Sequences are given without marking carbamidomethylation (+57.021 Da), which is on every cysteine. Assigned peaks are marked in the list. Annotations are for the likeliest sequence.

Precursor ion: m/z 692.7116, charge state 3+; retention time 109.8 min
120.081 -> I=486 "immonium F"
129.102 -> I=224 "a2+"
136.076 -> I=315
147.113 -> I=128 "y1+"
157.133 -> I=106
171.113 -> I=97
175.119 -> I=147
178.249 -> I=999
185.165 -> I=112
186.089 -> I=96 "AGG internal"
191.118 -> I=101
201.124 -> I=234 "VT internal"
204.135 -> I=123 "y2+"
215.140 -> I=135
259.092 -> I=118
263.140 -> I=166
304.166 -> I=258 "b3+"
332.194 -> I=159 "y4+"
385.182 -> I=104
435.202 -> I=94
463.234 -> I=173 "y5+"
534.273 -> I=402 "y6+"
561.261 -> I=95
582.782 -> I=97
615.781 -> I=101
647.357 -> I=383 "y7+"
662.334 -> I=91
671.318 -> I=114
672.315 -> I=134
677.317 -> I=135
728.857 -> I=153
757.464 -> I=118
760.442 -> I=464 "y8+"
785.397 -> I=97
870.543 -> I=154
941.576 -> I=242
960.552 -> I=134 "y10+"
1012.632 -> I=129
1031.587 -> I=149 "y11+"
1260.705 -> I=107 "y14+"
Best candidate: GVFAGGDIVTGAATVILAMGAGK (99%)
Molecular formula: C92H154N24O28S; Mass error: +2.1 ppm; Matched intensity: 46%; Bond coverage: 11 of 22; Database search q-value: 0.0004; Observed mass: 2075.113 Da

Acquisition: The material is from Moorella thermoacetica ATCC 39073. Sample details: strain: ATCC 39073. The peptides come from proteins digested with trypsin. Acquisition: HCD on Orbitrap Fusion Lumos.